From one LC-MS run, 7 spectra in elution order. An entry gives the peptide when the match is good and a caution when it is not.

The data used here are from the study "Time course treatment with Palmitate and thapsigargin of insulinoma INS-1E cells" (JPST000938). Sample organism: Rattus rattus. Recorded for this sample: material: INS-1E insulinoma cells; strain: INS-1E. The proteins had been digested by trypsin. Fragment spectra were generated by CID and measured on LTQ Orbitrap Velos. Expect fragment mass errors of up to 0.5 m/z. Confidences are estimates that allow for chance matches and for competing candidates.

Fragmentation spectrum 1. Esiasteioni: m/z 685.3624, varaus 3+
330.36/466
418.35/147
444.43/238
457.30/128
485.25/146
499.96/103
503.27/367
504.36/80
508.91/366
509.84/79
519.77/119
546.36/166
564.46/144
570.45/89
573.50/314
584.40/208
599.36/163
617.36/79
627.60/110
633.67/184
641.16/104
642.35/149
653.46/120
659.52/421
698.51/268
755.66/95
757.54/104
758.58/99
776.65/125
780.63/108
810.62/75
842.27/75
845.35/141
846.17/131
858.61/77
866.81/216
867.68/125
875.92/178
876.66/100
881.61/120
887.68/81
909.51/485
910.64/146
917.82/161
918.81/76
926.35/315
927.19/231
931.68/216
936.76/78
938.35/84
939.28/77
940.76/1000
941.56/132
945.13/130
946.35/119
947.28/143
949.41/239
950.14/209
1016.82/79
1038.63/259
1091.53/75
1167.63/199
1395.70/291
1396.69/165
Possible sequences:
* [iTRAQ8plex]-IQLVEEELDRAQER with a sodium ion in place of a proton (+21.982 Da); the site is not settled (confidence 0.90)
Neutral mass: 2053.065 Da
Peaks accounted for:
330.36/466 (y5++ or b3++)
418.35/147 (b1)
444.43/238 (y7++)
457.30/128 (none)
485.25/146 (y4-H2O)
499.96/103 (y8-H2O++)
503.27/367 (y4)
504.36/80 (y4 isotope)
508.91/366 (y8++)
509.84/79 (none)
519.77/119 (none)
546.36/166 (b2)
564.46/144 (y9-H2O++)
570.45/89 (none)
573.50/314 (y9++)
584.40/208 (b7++)
599.36/163 (none)
617.36/79 (none)
627.60/110 (none)
633.67/184 (none)
641.16/104 (b8++)
642.35/149 (y5-NH3 or b3-NH3)
653.46/120 (none)
659.52/421 (b3)
698.51/268 (y11++ or b9++)
755.66/95 (none)
757.54/104 (none)
758.58/99 (none)
776.65/125 (b10++)
780.63/108 (none)
810.62/75 (none)
842.27/75 (none)
845.35/141 (none)
846.17/131 (none)
858.61/77 (none)
866.81/216 (none)
867.68/125 (none)
875.92/178 (b12++)
876.66/100 (none)
881.61/120 (none)
887.68/81 (none)
909.51/485 (b5)
910.64/146 (b5 isotope)
917.82/161 (none)
918.81/76 (none)
926.35/315 (none)
927.19/231 (none)
931.68/216 (b13-H2O++)
936.76/78 (none)
938.35/84 (none)
939.28/77 (none)
940.76/1000 (b13++)
941.56/132 (none)
945.13/130 (none)
946.35/119 (none)
947.28/143 (none)
949.41/239 (none)
950.14/209 (none)
1016.82/79 (none)
1038.63/259 (b6)
1091.53/75 (none)
1167.63/199 (b7)
1395.70/291 (y11 or b9)
1396.69/165 (none)

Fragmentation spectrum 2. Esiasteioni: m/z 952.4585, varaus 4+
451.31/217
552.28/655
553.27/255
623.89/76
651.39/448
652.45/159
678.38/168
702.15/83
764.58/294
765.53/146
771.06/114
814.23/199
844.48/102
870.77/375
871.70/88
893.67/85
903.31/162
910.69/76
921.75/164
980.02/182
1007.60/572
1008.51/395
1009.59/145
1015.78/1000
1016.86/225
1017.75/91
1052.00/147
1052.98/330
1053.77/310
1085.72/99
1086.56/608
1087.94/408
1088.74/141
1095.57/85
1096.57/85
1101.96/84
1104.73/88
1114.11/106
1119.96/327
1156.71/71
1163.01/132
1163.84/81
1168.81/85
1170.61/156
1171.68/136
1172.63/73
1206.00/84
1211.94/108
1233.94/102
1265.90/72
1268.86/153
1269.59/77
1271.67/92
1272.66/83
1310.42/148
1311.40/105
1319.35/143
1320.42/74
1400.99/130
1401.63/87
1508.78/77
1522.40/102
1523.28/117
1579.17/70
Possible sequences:
* [iTRAQ8plex]-M[Dioxidation]M[Oxidation]K[iTRAQ8plex]GEFYVIEYAAC[Carbamidomethyl]DATYNEIVTFER (confidence 0.70)
* other (confidence 0.30)
Neutral mass: 3805.805 Da
Peaks accounted for:
451.31/217 (y3)
552.28/655 (y4)
553.27/255 (y4 isotope)
623.89/76 (none)
651.39/448 (y5)
652.45/159 (y5 isotope)
678.38/168 (none)
702.15/83 (none)
764.58/294 (y6)
765.53/146 (y6 isotope)
771.06/114 (none)
814.23/199 (none)
844.48/102 (none)
870.77/375 (none)
871.70/88 (none)
893.67/85 (y7)
903.31/162 (none)
910.69/76 (none)
921.75/164 (none)
980.02/182 (none)
1007.60/572 (y8)
1008.51/395 (y8 isotope)
1009.59/145 (none)
1015.78/1000 (none)
1016.86/225 (none)
1017.75/91 (none)
1052.00/147 (none)
1052.98/330 (none)
1053.77/310 (none)
1085.72/99 (none)
1086.56/608 (b13-H2O++ or b4-H2O)
1087.94/408 (none)
1088.74/141 (none)
1095.57/85 (b13++)
1096.57/85 (none)
1101.96/84 (none)
1104.73/88 (b4)
1114.11/106 (y25+++)
1119.96/327 (none)
1156.71/71 (none)
1163.01/132 (none)
1163.84/81 (none)
1168.81/85 (none)
1170.61/156 (y9)
1171.68/136 (y9 isotope)
1172.63/73 (none)
1206.00/84 (none)
1211.94/108 (none)
1233.94/102 (none)
1265.90/72 (none)
1268.86/153 (b16++)
1269.59/77 (none)
1271.67/92 (y10)
1272.66/83 (y10 isotope)
1310.42/148 (b17-H2O++)
1311.40/105 (none)
1319.35/143 (b17++)
1320.42/74 (none)
1400.99/130 (b18++)
1401.63/87 (none)
1508.78/77 (none)
1522.40/102 (b20++)
1523.28/117 (none)
1579.17/70 (b21++)

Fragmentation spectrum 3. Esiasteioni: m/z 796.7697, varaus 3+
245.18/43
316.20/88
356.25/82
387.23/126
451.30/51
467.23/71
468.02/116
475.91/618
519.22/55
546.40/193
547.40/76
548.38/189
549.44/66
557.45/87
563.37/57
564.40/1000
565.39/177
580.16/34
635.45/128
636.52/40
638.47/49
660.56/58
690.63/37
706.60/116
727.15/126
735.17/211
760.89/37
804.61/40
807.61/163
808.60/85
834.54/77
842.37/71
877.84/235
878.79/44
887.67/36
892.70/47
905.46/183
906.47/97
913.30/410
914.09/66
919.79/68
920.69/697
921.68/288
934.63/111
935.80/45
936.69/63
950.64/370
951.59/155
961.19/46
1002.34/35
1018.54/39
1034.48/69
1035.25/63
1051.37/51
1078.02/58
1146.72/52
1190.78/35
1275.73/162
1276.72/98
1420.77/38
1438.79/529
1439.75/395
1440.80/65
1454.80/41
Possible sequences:
* [iTRAQ8plex]-LELFLPEEYPM[Oxidation]AAP[Oxidation]K[iTRAQ8plex] (confidence 0.80)
* [iTRAQ8plex]-LELFLPEEYP[Oxidation]MAAP[Oxidation]K[iTRAQ8plex] (confidence 0.05)
The site of the modification is ambiguous.
Neutral mass: 2387.287 Da
Peaks accounted for, taking the likeliest candidate:
245.18/43 (none)
316.20/88 (none)
356.25/82 (none)
387.23/126 (none)
451.30/51 (y1)
467.23/71 (none)
468.02/116 (none)
475.91/618 (y6++)
519.22/55 (none)
546.40/193 (y2-H2O)
547.40/76 (none)
548.38/189 (none)
549.44/66 (none)
557.45/87 (y7++)
563.37/57 (none)
564.40/1000 (y2)
565.39/177 (y2 isotope)
580.16/34 (none)
635.45/128 (y3)
636.52/40 (y3 isotope)
638.47/49 (b8++)
660.56/58 (b3)
690.63/37 (none)
706.60/116 (y4)
727.15/126 (none)
735.17/211 (y10++)
760.89/37 (none)
804.61/40 (none)
807.61/163 (b4)
808.60/85 (b4 isotope)
834.54/77 (none)
842.37/71 (none)
877.84/235 (b12++)
878.79/44 (none)
887.67/36 (none)
892.70/47 (a5)
905.46/183 (none)
906.47/97 (none)
913.30/410 (b13++)
914.09/66 (none)
919.79/68 (none)
920.69/697 (b5)
921.68/288 (none)
934.63/111 (none)
935.80/45 (none)
936.69/63 (none)
950.64/370 (y6)
951.59/155 (y6 isotope)
961.19/46 (none)
1002.34/35 (none)
1018.54/39 (none)
1034.48/69 (none)
1035.25/63 (none)
1051.37/51 (none)
1078.02/58 (none)
1146.72/52 (b7)
1190.78/35 (none)
1275.73/162 (b8)
1276.72/98 (b8 isotope)
1420.77/38 (b9-H2O)
1438.79/529 (b9)
1439.75/395 (b9 isotope)
1440.80/65 (none)
1454.80/41 (none)

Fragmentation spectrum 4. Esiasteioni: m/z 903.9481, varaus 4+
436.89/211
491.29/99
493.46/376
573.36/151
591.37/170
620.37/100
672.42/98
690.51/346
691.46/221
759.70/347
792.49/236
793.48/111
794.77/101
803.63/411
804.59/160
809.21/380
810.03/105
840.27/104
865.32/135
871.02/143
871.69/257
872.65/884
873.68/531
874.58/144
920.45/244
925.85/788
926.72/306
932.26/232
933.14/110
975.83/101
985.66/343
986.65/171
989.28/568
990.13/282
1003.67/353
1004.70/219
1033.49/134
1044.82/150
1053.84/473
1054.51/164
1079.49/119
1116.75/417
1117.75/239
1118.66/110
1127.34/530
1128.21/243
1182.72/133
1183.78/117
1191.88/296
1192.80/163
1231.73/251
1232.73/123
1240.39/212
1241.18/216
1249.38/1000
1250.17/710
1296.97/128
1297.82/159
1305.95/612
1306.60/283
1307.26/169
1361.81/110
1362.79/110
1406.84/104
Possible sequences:
* [iTRAQ8plex]-AGGTVLSILDEM[Oxidation]ENVFVW[Dioxidation]EHLQTAETQSR (confidence 0.85)
* other (confidence 0.15)
Backbone bonds with an ion: 17 of 28; Neutral mass: 3611.763 Da; Order taken from the database: A1-T4, S7-I8, V17-H20, T23-A24, T26-R29
Peaks accounted for:
436.89/211 (none)
491.29/99 (y4)
493.46/376 (none)
573.36/151 (b4-H2O)
591.37/170 (b4)
620.37/100 (y5)
672.42/98 (b5-H2O)
690.51/346 (b5)
691.46/221 (none)
759.70/347 (none)
792.49/236 (y7)
793.48/111 (y7 isotope)
794.77/101 (none)
803.63/411 (b6)
804.59/160 (b6 isotope)
809.21/380 (y13++)
810.03/105 (none)
840.27/104 (none)
865.32/135 (none)
871.02/143 (y21+++)
871.69/257 (none)
872.65/884 (none)
873.68/531 (none)
874.58/144 (none)
920.45/244 (y8)
925.85/788 (b15++)
926.72/306 (none)
932.26/232 (y15++)
933.14/110 (none)
975.83/101 (none)
985.66/343 (b8-H2O)
986.65/171 (b8-H2O isotope)
989.28/568 (y16++)
990.13/282 (none)
1003.67/353 (b8)
1004.70/219 (b8 isotope)
1033.49/134 (y9)
1044.82/150 (none)
1053.84/473 (y17++)
1054.51/164 (none)
1079.49/119 (none)
1116.75/417 (b9)
1117.75/239 (b9 isotope)
1118.66/110 (none)
1127.34/530 (y18++)
1128.21/243 (none)
1182.72/133 (y19-H2O++)
1183.78/117 (none)
1191.88/296 (y19++)
1192.80/163 (none)
1231.73/251 (b10)
1232.73/123 (b10 isotope)
1240.39/212 (none)
1241.18/216 (none)
1249.38/1000 (y20++)
1250.17/710 (none)
1296.97/128 (none)
1297.82/159 (none)
1305.95/612 (y21++)
1306.60/283 (none)
1307.26/169 (none)
1361.81/110 (none)
1362.79/110 (none)
1406.84/104 (none)

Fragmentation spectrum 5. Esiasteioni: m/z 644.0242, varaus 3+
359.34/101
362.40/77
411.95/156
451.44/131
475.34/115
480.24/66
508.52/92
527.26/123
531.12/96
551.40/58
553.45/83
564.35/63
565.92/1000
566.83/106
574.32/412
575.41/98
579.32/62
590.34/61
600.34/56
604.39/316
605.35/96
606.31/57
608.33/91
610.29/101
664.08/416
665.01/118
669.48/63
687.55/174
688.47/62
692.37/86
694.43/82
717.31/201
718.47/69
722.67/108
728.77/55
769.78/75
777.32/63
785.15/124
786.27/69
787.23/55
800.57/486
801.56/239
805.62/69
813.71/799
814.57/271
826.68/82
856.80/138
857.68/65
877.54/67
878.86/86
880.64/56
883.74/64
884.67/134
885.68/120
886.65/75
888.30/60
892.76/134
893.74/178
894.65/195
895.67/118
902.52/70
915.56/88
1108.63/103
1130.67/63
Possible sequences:
* [iTRAQ8plex]-GLELYLDLLSQPSR, carrying a sodium ion in place of a proton (+21.982 Da) at an undetermined site (confidence 0.90)
Neutral mass: 1929.051 Da
Peaks accounted for:
359.34/101 (y3 or b4++)
362.40/77 (b1)
411.95/156 (none)
451.44/131 (none)
475.34/115 (b2)
480.24/66 (none)
508.52/92 (none)
527.26/123 (none)
531.12/96 (none)
551.40/58 (none)
553.45/83 (none)
564.35/63 (none)
565.92/1000 (b7++)
566.83/106 (none)
574.32/412 (y5)
575.41/98 (y5 isotope)
579.32/62 (none)
590.34/61 (none)
600.34/56 (none)
604.39/316 (b3)
605.35/96 (b3 isotope)
606.31/57 (none)
608.33/91 (none)
610.29/101 (none)
664.08/416 (y11++)
665.01/118 (none)
669.48/63 (y6-H2O)
687.55/174 (y6)
688.47/62 (y6 isotope)
692.37/86 (none)
694.43/82 (none)
717.31/201 (none)
718.47/69 (none)
722.67/108 (b10++)
728.77/55 (none)
769.78/75 (none)
777.32/63 (none)
785.15/124 (y13++)
786.27/69 (none)
787.23/55 (none)
800.57/486 (y7)
801.56/239 (y7 isotope)
805.62/69 (none)
813.71/799 (none)
814.57/271 (none)
826.68/82 (none)
856.80/138 (none)
857.68/65 (none)
877.54/67 (none)
878.86/86 (none)
880.64/56 (b5)
883.74/64 (none)
884.67/134 (none)
885.68/120 (none)
886.65/75 (none)
888.30/60 (none)
892.76/134 (none)
893.74/178 (none)
894.65/195 (none)
895.67/118 (none)
902.52/70 (none)
915.56/88 (none)
1108.63/103 (none)
1130.67/63 (b7)

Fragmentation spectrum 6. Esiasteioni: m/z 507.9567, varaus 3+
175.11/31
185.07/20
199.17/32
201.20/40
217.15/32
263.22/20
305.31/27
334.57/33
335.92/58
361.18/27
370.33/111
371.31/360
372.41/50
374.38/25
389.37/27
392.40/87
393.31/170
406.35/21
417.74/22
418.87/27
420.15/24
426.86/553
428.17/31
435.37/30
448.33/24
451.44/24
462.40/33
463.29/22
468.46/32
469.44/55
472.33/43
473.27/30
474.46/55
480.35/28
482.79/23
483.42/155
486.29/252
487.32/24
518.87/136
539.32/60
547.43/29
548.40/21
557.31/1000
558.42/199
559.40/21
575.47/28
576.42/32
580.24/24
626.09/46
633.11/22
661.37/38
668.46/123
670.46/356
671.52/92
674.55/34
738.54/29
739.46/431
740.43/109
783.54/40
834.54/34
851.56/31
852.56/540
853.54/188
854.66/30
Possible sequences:
* [iTRAQ8plex]-SFEALLADLT[Dehydrated]R (confidence 0.80)
* [iTRAQ8plex]-SFEALLAD[Dehydrated]LTR (confidence 0.10)
The site of the modification is ambiguous.
Neutral mass: 1520.848 Da
Peaks accounted for, taking the likeliest candidate:
175.11/31 (y1)
185.07/20 (none)
199.17/32 (none)
201.20/40 (none)
217.15/32 (none)
263.22/20 (none)
305.31/27 (none)
334.57/33 (none)
335.92/58 (y6++)
361.18/27 (none)
370.33/111 (b4++)
371.31/360 (y3)
372.41/50 (y3 isotope)
374.38/25 (none)
389.37/27 (none)
392.40/87 (y7++ or b1)
393.31/170 (none)
406.35/21 (none)
417.74/22 (none)
418.87/27 (none)
420.15/24 (none)
426.86/553 (b5++)
428.17/31 (none)
435.37/30 (none)
448.33/24 (none)
451.44/24 (none)
462.40/33 (none)
463.29/22 (none)
468.46/32 (none)
469.44/55 (none)
472.33/43 (none)
473.27/30 (none)
474.46/55 (none)
480.35/28 (none)
482.79/23 (none)
483.42/155 (b6++ or y9-H2O++)
486.29/252 (y4)
487.32/24 (y4 isotope)
518.87/136 (b7++)
539.32/60 (none)
547.43/29 (none)
548.40/21 (none)
557.31/1000 (y5)
558.42/199 (y5 isotope)
559.40/21 (none)
575.47/28 (none)
576.42/32 (b8++)
580.24/24 (none)
626.09/46 (none)
633.11/22 (none)
661.37/38 (none)
668.46/123 (b3)
670.46/356 (y6)
671.52/92 (y6 isotope)
674.55/34 (none)
738.54/29 (none)
739.46/431 (b4)
740.43/109 (b4 isotope)
783.54/40 (y7)
834.54/34 (b5-H2O)
851.56/31 (none)
852.56/540 (b5)
853.54/188 (b5 isotope)
854.66/30 (none)

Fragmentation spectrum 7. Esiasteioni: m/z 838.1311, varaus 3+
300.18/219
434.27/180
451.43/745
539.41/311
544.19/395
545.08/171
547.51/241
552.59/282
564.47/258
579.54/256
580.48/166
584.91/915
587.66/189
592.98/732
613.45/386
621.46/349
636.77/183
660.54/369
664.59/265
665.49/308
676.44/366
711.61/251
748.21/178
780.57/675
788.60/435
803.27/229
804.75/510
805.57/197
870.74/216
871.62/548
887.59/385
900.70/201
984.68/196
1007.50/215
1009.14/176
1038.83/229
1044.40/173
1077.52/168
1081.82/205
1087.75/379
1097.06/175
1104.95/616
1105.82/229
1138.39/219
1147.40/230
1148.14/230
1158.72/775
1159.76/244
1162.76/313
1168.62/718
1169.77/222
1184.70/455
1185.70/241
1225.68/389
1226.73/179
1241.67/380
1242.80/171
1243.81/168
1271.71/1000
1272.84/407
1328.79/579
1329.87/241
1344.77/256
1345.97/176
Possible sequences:
* [iTRAQ8plex]-ELLQLADALGPSIC[Carbamidomethyl]M[Dioxidation]LK[iTRAQ8plex] (confidence 0.90)
Backbone bonds with an ion: 9 of 16; Neutral mass: 2511.371 Da; Order taken from the database: L5-A8, P11-I13, C14-M15
Peaks accounted for:
300.18/219 (none)
434.27/180 (b1)
451.43/745 (y1)
539.41/311 (none)
544.19/395 (none)
545.08/171 (none)
547.51/241 (b2 or y2-NH3)
552.59/282 (none)
564.47/258 (y2)
579.54/256 (none)
580.48/166 (none)
584.91/915 (none)
587.66/189 (none)
592.98/732 (y7++)
613.45/386 (none)
621.46/349 (y8++)
636.77/183 (b9++)
660.54/369 (b3)
664.59/265 (none)
665.49/308 (none)
676.44/366 (none)
711.61/251 (none)
748.21/178 (b12-H2O++)
780.57/675 (none)
788.60/435 (b4)
803.27/229 (none)
804.75/510 (b13-H2O++)
805.57/197 (none)
870.74/216 (none)
871.62/548 (none)
887.59/385 (y4)
900.70/201 (none)
984.68/196 (none)
1007.50/215 (none)
1009.14/176 (none)
1038.83/229 (none)
1044.40/173 (none)
1077.52/168 (none)
1081.82/205 (none)
1087.75/379 (b7 or y6)
1097.06/175 (none)
1104.95/616 (none)
1105.82/229 (none)
1138.39/219 (none)
1147.40/230 (none)
1148.14/230 (none)
1158.72/775 (b8)
1159.76/244 (b8 isotope)
1162.76/313 (none)
1168.62/718 (none)
1169.77/222 (none)
1184.70/455 (y7)
1185.70/241 (y7 isotope)
1225.68/389 (none)
1226.73/179 (none)
1241.67/380 (y8)
1242.80/171 (y8 isotope)
1243.81/168 (none)
1271.71/1000 (b9)
1272.84/407 (b9 isotope)
1328.79/579 (b10)
1329.87/241 (b10 isotope)
1344.77/256 (none)
1345.97/176 (none)